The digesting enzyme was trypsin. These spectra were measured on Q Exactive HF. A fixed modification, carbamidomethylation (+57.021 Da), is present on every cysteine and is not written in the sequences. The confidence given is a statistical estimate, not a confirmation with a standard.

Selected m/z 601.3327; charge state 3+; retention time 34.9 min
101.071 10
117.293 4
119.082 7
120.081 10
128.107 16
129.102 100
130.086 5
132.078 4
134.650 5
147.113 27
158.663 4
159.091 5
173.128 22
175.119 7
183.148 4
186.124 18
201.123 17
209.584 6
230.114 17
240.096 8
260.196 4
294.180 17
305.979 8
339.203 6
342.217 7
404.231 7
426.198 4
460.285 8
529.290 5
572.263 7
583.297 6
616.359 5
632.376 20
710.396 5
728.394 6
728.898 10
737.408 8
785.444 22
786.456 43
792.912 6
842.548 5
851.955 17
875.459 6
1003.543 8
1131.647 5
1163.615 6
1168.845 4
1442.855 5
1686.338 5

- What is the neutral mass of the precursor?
  Applying (m/z − 1.00728) × 3 yields 1800.976 Da.

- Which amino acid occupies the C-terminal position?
  Residue: lysine (K).

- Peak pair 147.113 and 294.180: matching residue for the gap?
  The step is 147.067; phenylalanine (F) has residue mass 147.068 and matches it.

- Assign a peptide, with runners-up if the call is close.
  VTQQDVKKENPLQFK
Confidence: 0.99

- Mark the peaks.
  imm Q = 101.07 | imm F = 120.08 | y1-H2O = 129.10 | y1-NH3 = 130.09 | y1 = 147.11 | a2 = 173.13 | b2 = 201.12 | y2 = 294.18 | int PLQ = 339.20 | y3-H2O = 404.23 | b5 = 572.26 | y5 = 632.38 | y12-H2O 2+ = 728.39 | y12-NH3 2+ = 728.90 | y12 2+ = 737.41 | y13-NH3 2+ = 792.91 | y14 2+ = 851.96 | y7 = 875.46 | y8 = 1003.54 | y9 = 1131.65

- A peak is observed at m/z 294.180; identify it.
  m/z 294.180 corresponds to y2, i.e. the last 2 residues (FK), charge 1+.